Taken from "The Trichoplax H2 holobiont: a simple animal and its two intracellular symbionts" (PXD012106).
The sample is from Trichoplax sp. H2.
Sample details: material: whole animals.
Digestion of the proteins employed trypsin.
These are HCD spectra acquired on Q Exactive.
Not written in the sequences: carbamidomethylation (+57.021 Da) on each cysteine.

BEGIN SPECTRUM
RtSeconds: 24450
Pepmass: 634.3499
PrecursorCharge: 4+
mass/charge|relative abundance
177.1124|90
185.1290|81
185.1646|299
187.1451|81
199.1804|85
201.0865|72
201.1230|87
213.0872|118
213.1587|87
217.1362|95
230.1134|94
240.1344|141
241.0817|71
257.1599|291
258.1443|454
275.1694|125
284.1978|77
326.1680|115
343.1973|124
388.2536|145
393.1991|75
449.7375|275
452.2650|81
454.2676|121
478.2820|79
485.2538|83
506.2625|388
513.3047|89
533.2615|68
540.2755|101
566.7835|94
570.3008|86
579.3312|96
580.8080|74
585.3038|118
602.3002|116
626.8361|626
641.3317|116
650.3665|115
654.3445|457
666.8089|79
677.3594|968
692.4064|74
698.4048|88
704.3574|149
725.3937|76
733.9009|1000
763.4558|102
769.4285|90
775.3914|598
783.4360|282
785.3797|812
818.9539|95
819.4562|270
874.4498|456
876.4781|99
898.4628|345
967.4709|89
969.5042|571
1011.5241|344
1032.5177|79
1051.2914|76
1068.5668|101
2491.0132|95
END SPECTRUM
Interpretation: AEKPDIMLAVITGALHVASNDIQK - probable
Modified residues: none; Molecular formula: C111H188N30O35S; Calculated monoisotopic mass: 2533.3574 Da; Error: +5.2 ppm; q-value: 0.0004; Source protein: Acetyl-CoA carboxylase (TRIADDRAFT_22916, B3RSH2); Neutral mass: 2533.370 Da; Order not shown by the fragments: A1-E2, K3-I6, G13-L15, S19-D21, Q23-K24
What each peak is:
185.13  internal LA
185.16  internal VI-CO
201.09  b2
213.09  internal PD
213.16  internal VI
230.11  internal TGA
257.16  y2-H2O
258.14  y2-NH3
275.17  y2
284.20  internal LAV
326.17  internal PDI
343.20  internal ITGA
388.25  y3
393.20  b7²⁺
449.74  b8²⁺
454.27  internal KPDI
485.25  b9²⁺
506.26  y9²⁺
626.84  y12²⁺
641.33  internal PDIMLA
654.34  b6
677.36  y13²⁺
704.36  y6
725.39  y14-NH3²⁺
733.90  y14²⁺
775.39  y7
783.44  y15²⁺
785.38  b7
818.95  y16²⁺
874.45  y8
898.46  b8
969.50  b9
1011.52  y9
1068.57  b10